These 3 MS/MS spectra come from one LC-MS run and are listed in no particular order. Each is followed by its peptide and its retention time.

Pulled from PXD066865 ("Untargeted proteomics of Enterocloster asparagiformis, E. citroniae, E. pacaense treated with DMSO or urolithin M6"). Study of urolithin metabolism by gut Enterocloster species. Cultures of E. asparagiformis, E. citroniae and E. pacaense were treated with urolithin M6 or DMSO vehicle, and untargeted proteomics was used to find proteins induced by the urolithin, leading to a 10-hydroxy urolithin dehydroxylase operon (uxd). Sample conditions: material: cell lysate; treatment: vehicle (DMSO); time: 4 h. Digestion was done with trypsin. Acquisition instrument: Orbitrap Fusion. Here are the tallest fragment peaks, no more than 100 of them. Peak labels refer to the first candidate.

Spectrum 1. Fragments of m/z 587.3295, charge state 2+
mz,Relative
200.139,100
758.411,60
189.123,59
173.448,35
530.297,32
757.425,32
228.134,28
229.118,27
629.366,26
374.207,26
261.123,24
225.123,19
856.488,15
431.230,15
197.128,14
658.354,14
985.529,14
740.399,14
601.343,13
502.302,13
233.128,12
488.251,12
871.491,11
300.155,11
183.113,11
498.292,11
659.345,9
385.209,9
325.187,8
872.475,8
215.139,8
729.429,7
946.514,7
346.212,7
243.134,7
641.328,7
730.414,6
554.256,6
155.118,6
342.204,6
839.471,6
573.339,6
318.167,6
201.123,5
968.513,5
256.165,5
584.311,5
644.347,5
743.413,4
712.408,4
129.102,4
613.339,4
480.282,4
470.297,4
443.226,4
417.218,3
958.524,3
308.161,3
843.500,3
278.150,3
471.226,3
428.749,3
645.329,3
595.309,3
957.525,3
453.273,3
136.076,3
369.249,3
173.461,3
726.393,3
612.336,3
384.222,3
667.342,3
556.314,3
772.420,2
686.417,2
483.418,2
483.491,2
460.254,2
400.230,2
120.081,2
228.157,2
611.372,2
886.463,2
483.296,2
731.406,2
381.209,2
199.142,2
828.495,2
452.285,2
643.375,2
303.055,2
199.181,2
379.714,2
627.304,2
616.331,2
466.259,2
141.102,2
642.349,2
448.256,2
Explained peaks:
m/z 189.123: y2+ +LG
m/z 318.167: y3+ +E
m/z 686.417: y7+
m/z 946.514: y9+ +PY
m/z 228.134: b2+ +NL
m/z 325.187: b3+ +P
m/z 488.251: b4+ +Y
m/z 601.343: b5+ +I
m/z 658.354: b6+ +G
m/z 757.425: b7+ +V
m/z 856.488: b8+ +V
m/z 985.529: b9+ +E
m/z 300.155: y3-H2O+
m/z 498.292: y5-H2O+
m/z 308.161: b3-NH3+
m/z 471.226: b4-NH3+
m/z 584.311: b5-NH3+
m/z 641.328: b6-NH3+
m/z 740.399: b7-NH3+
m/z 839.471: b8-NH3+
m/z 968.513: b9-NH3+
m/z 200.139: a2+
m/z 460.254: a4+
m/z 573.339: a5+
m/z 729.429: a7+
m/z 828.495: a8+
m/z 199.142: internal-VV
m/z 201.123: internal-VE-CO
m/z 215.139: internal-EL-CO
m/z 225.123: internal-EL-H2O
m/z 229.118: internal-VE
m/z 233.128: internal-PY-CO
m/z 243.134: internal-EL
m/z 256.165: internal-GVV
m/z 261.123: internal-PY
m/z 342.204: internal-VEL
m/z 369.249: internal-IGVV
m/z 374.207: internal-LPY
m/z 385.209: internal-GVVE
m/z 431.230: internal-PYIG
m/z 530.297: internal-PYIGV
m/z 629.366: internal-PYIGVV
m/z 136.076: Imm-Y
ID: NLPYIGVVELG, 0.99
tR = 141.2 min

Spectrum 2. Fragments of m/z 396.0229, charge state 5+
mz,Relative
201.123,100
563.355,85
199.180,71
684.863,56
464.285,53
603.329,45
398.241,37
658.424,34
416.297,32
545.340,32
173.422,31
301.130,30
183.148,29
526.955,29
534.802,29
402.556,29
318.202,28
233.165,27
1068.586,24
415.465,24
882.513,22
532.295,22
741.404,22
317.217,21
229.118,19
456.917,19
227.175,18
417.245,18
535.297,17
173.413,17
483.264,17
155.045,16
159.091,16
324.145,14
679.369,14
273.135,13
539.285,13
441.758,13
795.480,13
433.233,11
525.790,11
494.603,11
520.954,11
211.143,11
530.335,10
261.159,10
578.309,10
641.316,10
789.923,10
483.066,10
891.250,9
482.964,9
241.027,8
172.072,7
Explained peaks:
m/z 416.297: y3+ +LRK
m/z 545.340: y4+ +E
m/z 658.424: y5+ +L
m/z 795.480: y6+ +H
m/z 882.513: y7+ +S
m/z 441.758: y7++
m/z 1068.586: y8+ +W
m/z 534.802: y8++
m/z 603.329: y9++ +H
m/z 402.556: y9+++
m/z 684.863: y10++ +Y
m/z 741.404: y11++ +L
m/z 494.603: y11+++
m/z 789.923: y12++ +P
m/z 526.955: y12+++
m/z 227.175: b2+ +LI
m/z 398.241: b4+ +GN
m/z 525.790: y8-H2O++
m/z 539.285: b9-NH3++
m/z 199.180: a2+
m/z 172.072: internal-GN
m/z 183.148: internal-PL-CO
m/z 211.143: internal-PL
m/z 273.135: internal-YH-CO
m/z 301.130: internal-YH
m/z 324.145: internal-HW
m/z 159.091: Imm-W
ID: LIGNPLYHWSHLELRK, 0.99
tR = 101.9 min

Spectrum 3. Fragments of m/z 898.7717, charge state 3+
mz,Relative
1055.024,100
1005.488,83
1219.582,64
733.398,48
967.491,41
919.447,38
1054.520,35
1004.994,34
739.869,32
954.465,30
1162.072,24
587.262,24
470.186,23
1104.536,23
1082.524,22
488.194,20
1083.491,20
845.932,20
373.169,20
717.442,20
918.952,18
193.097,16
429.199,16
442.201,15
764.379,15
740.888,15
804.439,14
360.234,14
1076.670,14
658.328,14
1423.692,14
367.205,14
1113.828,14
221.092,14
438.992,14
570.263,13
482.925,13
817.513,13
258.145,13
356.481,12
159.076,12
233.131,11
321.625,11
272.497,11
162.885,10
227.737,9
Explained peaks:
m/z 360.234: y3+ +GRK
m/z 733.398: y6+ +PFE
m/z 367.205: y6++
m/z 804.439: y7+ +A
m/z 967.491: y8+ +Y
m/z 1082.524: y9+ +D
m/z 1423.692: y12+ +QNV
m/z 918.952: y16++
m/z 954.465: y17++ +A
m/z 1004.994: y18++ +T
m/z 1054.520: y19++ +V
m/z 159.076: b2+ +TG
m/z 258.145: b3+ +V
m/z 373.169: b4+ +D
m/z 488.194: b5+ +D
m/z 587.262: b6+ +V
m/z 470.186: b5-H2O+
m/z 429.199: internal-VDDV
m/z 919.447: y16++ isotope
ID: TGVDDVVTAGDQIQNVDYAPFEGRK, 0.99
tR = 108.2 min